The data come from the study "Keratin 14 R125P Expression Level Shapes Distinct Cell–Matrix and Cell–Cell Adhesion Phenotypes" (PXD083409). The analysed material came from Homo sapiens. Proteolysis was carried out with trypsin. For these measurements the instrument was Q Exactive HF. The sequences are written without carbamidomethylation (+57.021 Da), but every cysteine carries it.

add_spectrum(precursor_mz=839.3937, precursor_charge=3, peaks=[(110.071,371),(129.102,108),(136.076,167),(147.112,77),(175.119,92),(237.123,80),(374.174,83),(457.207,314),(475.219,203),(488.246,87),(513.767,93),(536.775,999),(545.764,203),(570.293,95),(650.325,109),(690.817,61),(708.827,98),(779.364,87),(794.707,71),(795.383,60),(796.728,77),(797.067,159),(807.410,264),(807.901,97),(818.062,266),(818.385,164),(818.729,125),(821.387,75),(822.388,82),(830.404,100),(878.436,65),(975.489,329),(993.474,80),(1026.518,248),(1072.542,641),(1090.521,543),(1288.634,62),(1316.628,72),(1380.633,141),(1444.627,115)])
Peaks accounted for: y1 = 175.119; y6 = 650.325; y7 = 779.364; y8 = 878.436; y9 = 975.489; y9++ = 488.246; y10 = 1072.542; y10++ = 536.775; b12 = 1444.627; b12-CH4SO = 1380.633; parent-CH4SO+++ = 818.062; Imm-H = 110.071; Imm-Y = 136.076
Top hit: LM(+15.99)ENM(+15.99)RNDIASHPPVEGSYAPR, probability 90%
PTMs: oxidation on M2 and oxidation on M5 | Calculated monoisotopic mass: 2515.1584 Da | Mass error: +0.3 ppm | Cleavages seen: 6 of 21 | Protein's organism: Homo sapiens | Neutral mass: 2515.159 Da